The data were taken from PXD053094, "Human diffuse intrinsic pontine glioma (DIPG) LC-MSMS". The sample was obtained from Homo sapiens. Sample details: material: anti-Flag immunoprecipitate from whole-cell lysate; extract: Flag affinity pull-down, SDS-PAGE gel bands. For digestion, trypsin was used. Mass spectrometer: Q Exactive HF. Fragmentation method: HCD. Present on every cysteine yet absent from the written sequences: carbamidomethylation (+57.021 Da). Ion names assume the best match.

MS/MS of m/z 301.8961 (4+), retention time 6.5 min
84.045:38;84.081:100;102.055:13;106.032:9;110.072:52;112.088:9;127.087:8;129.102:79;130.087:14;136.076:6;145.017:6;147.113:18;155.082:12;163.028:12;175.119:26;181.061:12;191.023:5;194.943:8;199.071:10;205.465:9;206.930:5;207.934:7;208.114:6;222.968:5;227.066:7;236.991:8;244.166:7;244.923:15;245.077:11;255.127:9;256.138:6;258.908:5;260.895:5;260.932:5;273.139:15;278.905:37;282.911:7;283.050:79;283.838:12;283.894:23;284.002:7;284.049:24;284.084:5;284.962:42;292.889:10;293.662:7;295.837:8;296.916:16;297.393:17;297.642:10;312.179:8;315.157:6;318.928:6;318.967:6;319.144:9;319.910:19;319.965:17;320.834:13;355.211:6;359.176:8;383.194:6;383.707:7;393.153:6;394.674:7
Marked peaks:
y_1 +R	175.119
y_2 +H	312.179
y_6^2	383.707
y_6^3	256.138
y_8^3 +GH	320.834
y_9^3 +D	359.176
b_2 +ED	245.077
b_2-H2O	227.066
b_7-H2O^2	394.674
a_1	102.055
precursor-H2O^4	297.393
precursor-NH3^4	297.642
imm. E-H2O	84.045
imm. H	110.072
imm. R-NH3	112.088
Candidate: EDGHRPNSHR
Confidence: fairly confident
Runners-up: none found
Modifications: none
Chemical formula: C47H73N21O17
Monoisotopic mass: 1203.5493 Da
Mass error: +4.9 ppm
Intensity explained: 23%
Observed mass: 1203.555 Da
Order not shown by the fragments: G3-H4, R5-S8